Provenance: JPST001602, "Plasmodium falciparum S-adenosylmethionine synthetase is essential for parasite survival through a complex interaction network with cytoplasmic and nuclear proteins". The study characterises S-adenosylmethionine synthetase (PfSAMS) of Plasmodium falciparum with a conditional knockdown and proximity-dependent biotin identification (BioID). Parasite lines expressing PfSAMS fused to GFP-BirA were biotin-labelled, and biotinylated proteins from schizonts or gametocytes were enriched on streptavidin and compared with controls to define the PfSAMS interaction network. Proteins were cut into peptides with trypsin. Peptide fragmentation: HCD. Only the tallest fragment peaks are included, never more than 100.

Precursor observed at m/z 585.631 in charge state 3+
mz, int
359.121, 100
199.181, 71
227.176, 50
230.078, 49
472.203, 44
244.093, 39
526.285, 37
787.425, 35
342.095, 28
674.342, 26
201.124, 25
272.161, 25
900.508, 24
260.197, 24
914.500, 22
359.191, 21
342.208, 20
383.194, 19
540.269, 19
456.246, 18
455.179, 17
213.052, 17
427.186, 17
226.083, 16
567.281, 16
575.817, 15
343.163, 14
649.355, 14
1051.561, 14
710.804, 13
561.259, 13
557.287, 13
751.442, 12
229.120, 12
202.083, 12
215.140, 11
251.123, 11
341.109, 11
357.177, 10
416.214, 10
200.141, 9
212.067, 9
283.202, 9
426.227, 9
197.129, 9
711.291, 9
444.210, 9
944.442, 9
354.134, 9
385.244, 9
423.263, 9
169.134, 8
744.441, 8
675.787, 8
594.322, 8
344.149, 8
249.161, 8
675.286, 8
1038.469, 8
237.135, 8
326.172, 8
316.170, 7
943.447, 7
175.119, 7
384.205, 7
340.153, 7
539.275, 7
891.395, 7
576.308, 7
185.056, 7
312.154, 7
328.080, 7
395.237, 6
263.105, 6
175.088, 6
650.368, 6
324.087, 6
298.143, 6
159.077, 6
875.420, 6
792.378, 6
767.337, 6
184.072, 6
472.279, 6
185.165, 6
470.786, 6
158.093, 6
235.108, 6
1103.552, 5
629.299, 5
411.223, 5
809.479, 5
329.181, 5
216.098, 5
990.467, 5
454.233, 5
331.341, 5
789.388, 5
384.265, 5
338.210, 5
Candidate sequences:
1) NDDLFVHYTNIYIK (0.99)
Modified residues: none
Bonds covered: 8 of 13
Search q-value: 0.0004
Observed mass: 1753.871 Da
Residues the ladder does not order: N1-D2, D3-L4, T9-I11, I13-K14
Ions assigned: 230.078 = b2 | 526.285 = y8^2 | 260.197 = y2 | 914.500 = y7 | 213.052 = b2-17 | 575.817 = y9^2 | 649.355 = y10^2 | 1051.561 = y8 | 751.442 = y6 | 202.083 = a2 | 212.067 = b2-18 | 423.263 = y3 | 328.080 = b3-17
Another precursor seems to contribute: TGLLLLSDPDK (2+, m/z 586.33): 159.077 = b2 | 272.161 = b3 | 359.191 = y3 | 385.244 = b4 | 674.342 = y6 | 787.425 = y7 | 900.508 = y8